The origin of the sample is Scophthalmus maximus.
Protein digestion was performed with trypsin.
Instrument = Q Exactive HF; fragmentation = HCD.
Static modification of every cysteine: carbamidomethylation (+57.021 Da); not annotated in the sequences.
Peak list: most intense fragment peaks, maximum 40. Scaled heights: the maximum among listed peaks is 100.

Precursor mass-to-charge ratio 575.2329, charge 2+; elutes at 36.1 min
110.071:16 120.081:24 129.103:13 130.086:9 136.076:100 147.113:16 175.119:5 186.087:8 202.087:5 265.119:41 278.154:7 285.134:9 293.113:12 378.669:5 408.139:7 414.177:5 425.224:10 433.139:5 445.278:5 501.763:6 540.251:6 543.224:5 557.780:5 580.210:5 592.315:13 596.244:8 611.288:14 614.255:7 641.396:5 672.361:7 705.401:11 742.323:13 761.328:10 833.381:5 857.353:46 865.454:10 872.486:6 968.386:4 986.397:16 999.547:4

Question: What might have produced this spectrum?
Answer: YEDMADFMK
Estimated probability: 99%

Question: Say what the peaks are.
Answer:
F immonium 120.08
y1-H2O 129.10
y1-NH3 130.09
Y immonium 136.08
y1 147.11
a2 265.12
y2 278.15
b2 293.11
b3 408.14
y3 425.22
DMAD internal 433.14
y4 540.25
y5 611.29
y6 742.32
y7 857.35
y8-H2O 968.39
y8 986.40

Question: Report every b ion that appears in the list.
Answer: b2 and b3.